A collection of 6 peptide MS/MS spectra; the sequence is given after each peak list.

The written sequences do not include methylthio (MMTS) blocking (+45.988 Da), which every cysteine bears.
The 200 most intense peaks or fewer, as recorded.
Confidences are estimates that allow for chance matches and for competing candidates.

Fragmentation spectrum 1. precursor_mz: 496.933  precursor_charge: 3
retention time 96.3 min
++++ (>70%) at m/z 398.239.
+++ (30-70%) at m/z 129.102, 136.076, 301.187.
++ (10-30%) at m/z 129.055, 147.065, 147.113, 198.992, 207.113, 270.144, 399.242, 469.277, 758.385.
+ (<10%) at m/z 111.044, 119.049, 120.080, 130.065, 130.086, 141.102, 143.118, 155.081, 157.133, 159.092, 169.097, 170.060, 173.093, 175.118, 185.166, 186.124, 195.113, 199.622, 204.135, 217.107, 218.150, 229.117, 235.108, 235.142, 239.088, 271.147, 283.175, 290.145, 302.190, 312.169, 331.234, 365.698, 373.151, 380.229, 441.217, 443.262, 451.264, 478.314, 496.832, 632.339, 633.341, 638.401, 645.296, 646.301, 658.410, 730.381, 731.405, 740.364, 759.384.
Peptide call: SGKWEGLVYAPPGK (prob. 0.99)
Cleavages seen: 9 of 13 | Source protein: Thyroid hormone receptor-associated protein 3 (THRAP3, Q9Y2W1) | Organism: Homo sapiens
Fragment matches:
y4	398.239
imm Y	136.076
y3	301.187
y1-H2O	129.102
y4 M+1	399.242
y5	469.277
b7	758.385
y1	147.113
int YA-CO	207.113
y4-H2O	380.229
b6	645.296
imm W	159.092
int AP-CO	141.102
y2	204.135
int WEG	373.151
y6	632.339
int YA	235.108
y1-NH3	130.086
y5++	235.142
y3-H2O	283.175
y6 M+1	633.341
y2-H2O	186.124
int AP	169.097
b7 M+1	759.384
y3 M+1	302.190
int PP	195.113
y9++	451.264
b4-H2O	441.217
b6 M+1	646.301
y7	731.405
b7-H2O	740.364
y4++	199.622
int PG	155.081

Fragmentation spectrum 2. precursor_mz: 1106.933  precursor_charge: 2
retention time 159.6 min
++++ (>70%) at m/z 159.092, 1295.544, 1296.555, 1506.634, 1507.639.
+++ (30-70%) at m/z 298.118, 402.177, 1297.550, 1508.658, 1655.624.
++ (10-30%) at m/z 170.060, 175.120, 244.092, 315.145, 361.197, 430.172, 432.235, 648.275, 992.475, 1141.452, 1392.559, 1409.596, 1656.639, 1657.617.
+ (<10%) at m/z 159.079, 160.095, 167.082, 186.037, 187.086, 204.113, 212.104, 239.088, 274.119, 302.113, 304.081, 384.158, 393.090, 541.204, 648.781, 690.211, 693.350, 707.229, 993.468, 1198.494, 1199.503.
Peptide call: AGDWQCPNPGCGNQNFAWR (prob. 0.99)
Cleavages seen: 13 of 18 | Source protein: RNA-binding protein EWS (EWSR1, Q01844) | Organism: Homo sapiens
Fragment matches:
y11	1295.544
imm W	159.092
y13	1506.634
y13 M+1	1507.639
y11 M+1	1296.555
y11 M+2	1297.550
a4	402.177
y14	1655.624
y14 M+1	1656.639
b4	430.172
b3	244.092
int WQ	315.145
y3	432.235
y12	1409.596
y2	361.197
y11++	648.275
y12-NH3	1392.559
y1	175.120
y9	1141.452
y8	992.475
b6	707.229
int PN	212.104
int DW-CO	274.119
y10 M+1	1199.503
b5-NH3	541.204
y11++ M+1	648.781
y10	1198.494
int DW	302.113
y5	693.350
int PGC	304.081
b6-NH3	690.211
imm W M+1	160.095

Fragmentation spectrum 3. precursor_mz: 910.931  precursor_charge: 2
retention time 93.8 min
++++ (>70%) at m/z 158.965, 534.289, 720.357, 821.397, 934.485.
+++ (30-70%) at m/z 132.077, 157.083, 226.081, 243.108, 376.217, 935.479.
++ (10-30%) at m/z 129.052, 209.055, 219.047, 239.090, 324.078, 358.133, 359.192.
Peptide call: NQDTEDALLTADSAQTK (prob. 0.90)
Cleavages seen: 7 of 16 | Source protein: Zinc finger protein 217 (ZNF217, O75362) | Organism: Homo sapiens
Fragment matches:
y8	821.397
y7	720.357
y5	534.289
y9	934.485
b2	243.108
b2-NH3	226.081
y3	376.217
b3	358.133
y3-NH3	359.192

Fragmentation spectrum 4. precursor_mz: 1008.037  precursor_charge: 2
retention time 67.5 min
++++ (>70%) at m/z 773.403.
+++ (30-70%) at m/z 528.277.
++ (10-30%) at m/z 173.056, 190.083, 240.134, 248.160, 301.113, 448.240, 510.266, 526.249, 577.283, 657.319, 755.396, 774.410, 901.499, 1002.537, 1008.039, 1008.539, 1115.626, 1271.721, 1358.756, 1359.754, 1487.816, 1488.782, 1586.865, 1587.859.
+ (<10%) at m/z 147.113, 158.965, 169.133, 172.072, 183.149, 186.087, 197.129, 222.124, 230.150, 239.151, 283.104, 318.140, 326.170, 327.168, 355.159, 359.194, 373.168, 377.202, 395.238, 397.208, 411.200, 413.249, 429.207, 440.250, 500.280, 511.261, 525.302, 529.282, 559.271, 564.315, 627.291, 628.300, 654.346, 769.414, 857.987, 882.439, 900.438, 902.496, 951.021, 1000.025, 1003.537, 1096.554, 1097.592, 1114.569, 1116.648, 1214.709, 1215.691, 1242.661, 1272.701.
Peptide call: DGQKVESGVLTKPVEAETK (prob. 0.99)
Cleavages seen: 16 of 18
Fragment matches:
y7	773.403
b5	528.277
b3	301.113
y7 M+1	774.410
b5-H2O	510.266
precursor++ M+1	1008.539
y10	1115.626
y2	248.160
precursor++	1008.039
y4	448.240
y13	1358.756
y9	1002.537
int PVEAE	526.249
y8	901.499
y5	577.283
y15 M+1	1587.859
b6	657.319
y13 M+1	1359.754
y7-H2O	755.396
b2	173.056
y15	1586.865
y12	1271.721
int PVE	326.170
int PVEA	397.208
y2-H2O	230.150
b4	429.207
b9	900.438
b3-H2O	283.104
b5 M+1	529.282
b11	1114.569
b12	1242.661
y11	1214.709
y5-H2O	559.271
b9-H2O	882.439
y8 M+1	902.496
b4-H2O	411.200
int GQKV	413.249
int PV-CO	169.133
b11-H2O	1096.554
y9 M+1	1003.537
y3-H2O	359.194
y16++	857.987
int PV	197.129
a5	500.280
y3	377.202
int VESG	373.168
int GQ	186.087
y1	147.113

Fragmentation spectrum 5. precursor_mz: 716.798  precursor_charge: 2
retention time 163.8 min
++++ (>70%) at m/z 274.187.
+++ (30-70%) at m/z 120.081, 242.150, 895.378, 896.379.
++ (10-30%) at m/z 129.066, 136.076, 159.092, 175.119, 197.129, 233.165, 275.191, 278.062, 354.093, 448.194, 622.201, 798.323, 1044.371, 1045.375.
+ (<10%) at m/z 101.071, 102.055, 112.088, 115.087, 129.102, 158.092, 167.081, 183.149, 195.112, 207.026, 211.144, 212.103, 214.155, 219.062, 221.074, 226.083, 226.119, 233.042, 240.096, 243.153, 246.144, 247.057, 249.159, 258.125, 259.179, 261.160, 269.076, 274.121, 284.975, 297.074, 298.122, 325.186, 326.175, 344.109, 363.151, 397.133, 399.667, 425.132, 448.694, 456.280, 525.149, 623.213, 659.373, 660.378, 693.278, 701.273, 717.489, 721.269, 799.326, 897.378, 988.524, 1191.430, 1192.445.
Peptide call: GAIFCPPCYDVR (prob. 0.99)
Cleavages seen: 8 of 11 | Source protein: PDZ and LIM domain protein 7 (PDLIM7, Q9NR12) | Organism: Homo sapiens
Fragment matches:
y2	274.187
y7	895.378
b3	242.150
imm F	120.081
y7 M+1	896.379
y1	175.119
y6	798.323
b9	1044.371
int PPCYD	622.201
int IF-CO	233.165
imm Y	136.076
b9 M+1	1045.375
b2	129.066
y7++	448.194
y2 M+1	275.191
int PCYD	525.149
y9	1191.430
int FC-CO	269.076
y6++	399.667
int CP-CO	219.062
y6 M+1	799.326
int CPP	344.109
int CP	247.057
int IF	261.160
y5	701.273
y7++ M+1	448.694
y7 M+2	897.378
y1-NH3	158.092
int FC	297.074
int PPCYDV	721.269
b3 M+1	243.153
a2	101.071
a3	214.155
int PP	195.112
imm R-NH3	112.088

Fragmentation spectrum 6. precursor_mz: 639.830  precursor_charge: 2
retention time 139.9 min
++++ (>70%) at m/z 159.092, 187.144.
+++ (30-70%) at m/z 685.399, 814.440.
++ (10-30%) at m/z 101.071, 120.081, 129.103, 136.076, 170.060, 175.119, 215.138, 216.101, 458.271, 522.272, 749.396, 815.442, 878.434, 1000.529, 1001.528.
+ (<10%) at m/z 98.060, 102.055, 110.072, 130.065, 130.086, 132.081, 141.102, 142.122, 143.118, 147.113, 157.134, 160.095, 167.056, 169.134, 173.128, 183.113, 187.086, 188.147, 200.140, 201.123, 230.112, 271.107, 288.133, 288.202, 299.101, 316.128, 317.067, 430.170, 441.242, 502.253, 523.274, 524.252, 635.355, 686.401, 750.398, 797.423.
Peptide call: TLWENLSM[+15.9949]IR (prob. 0.99)
Cleavages seen: 7 of 9 | Source protein: DNA-binding protein SATB1 (SATB1, Q01826) | Organism: Homo sapiens
Fragment matches:
imm W	159.092
a2	187.144
y6-CH4SO	685.399
y7-CH4SO	814.440
y1	175.119
b2	215.138
y6	749.396
y4	522.272
y7-CH4SO M+1	815.442
y4-CH4SO	458.271
y7	878.434
int WE	316.128
imm W M+1	160.095
int LS-CO	173.128
y5	635.355
y6-CH4SO M+1	686.401
a2 M+1	188.147
int LS	201.123
y6 M+1	750.398
int WE-CO	288.133
imm E	102.055
y2	288.202
int WEN	430.170
y4 M+1	523.274
y8-NH3++	524.252
int LS-H2O	183.113

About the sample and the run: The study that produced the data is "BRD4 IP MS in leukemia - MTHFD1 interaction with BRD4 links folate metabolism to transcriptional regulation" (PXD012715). The sample was prepared from Homo sapiens. The study searched for physical interactors of the chromatin reader BRD4 in human leukemia cells. BRD4 was immunopurified from nuclear extracts of several leukemia cell lines and compared with IgG control pull-downs by LC-MS/MS, which identified the folate enzyme MTHFD1 as a BRD4 interactor. The protein sample was treated with trypsin for digestion. Fragment spectra were generated by HCD and measured on Q Exactive.